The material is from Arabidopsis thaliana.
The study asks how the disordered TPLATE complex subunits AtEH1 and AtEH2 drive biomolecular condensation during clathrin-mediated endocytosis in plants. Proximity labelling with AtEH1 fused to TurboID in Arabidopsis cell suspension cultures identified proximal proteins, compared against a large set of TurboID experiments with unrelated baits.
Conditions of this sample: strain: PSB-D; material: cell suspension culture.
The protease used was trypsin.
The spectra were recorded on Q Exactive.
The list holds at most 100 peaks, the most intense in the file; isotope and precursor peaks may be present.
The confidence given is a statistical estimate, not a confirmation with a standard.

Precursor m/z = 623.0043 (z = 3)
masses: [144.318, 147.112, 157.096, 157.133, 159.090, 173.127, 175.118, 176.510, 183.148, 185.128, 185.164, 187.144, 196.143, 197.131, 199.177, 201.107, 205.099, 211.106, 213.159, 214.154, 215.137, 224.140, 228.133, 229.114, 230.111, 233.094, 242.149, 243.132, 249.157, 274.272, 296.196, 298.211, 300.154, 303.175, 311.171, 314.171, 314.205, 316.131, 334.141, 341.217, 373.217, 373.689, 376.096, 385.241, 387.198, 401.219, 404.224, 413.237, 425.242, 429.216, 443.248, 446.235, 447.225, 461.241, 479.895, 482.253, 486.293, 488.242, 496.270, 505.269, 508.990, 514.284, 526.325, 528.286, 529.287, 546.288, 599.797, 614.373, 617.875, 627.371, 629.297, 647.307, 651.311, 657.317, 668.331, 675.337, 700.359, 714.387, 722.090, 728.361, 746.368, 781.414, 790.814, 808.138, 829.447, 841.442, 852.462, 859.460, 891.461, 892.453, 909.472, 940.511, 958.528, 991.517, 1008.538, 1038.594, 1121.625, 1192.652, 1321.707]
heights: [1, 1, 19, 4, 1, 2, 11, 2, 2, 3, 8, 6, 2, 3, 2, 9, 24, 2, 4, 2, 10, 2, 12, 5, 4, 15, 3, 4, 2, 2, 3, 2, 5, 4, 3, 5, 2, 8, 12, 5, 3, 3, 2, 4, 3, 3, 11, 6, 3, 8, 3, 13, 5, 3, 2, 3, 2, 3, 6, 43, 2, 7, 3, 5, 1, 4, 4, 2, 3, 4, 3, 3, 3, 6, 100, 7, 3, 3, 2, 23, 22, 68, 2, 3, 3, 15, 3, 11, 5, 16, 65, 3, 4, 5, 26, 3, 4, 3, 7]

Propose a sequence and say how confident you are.
TMTLVEAIVQLYTTQR
How sure: firm, 99%

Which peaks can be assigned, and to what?
175.118 y1
303.175 y2
404.224 y3
505.269 y4
668.331 y5
781.414 y6
909.472 y7
1008.538 y8
1121.625 y9
1192.652 y10
1321.707 y11
233.094 b2
334.141 b3
447.225 b4
546.288 b5
675.337 b6
746.368 b7
859.460 b8
958.528 b9
387.198 y3-17
488.242 y4-17
651.311 y5-17
891.461 y7-18
892.453 y7-17
446.235 y7-18^2
991.517 y8-17
316.131 b3-18
429.216 b4-18
528.286 b5-18
657.317 b6-18
728.361 b7-18
841.442 b8-18
940.511 b9-18
205.099 a2
157.133 internal AI-28
185.128 internal AI
185.164 internal LV-28
187.144 internal TL-28
213.159 internal LV
214.154 internal QL-28
215.137 internal TL
228.133 internal VQ
230.111 internal TQ
242.149 internal QL
296.196 internal TLV-18
300.154 internal VEA
314.171 internal EAI
314.205 internal TLV
341.217 internal IVQ
413.237 internal LVEA
443.248 internal TLVE
529.287 b5-18 iso1

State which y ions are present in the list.
y1, y2, y3, y4, y5, y6, y7, y8, y9, y10 and y11.

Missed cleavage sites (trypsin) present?
No missed cleavages.

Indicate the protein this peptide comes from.
Probable RNA helicase SDE3 (SDE3, Q8GYD9), residues 428 to 443; number of other genes with the same peptide: 2.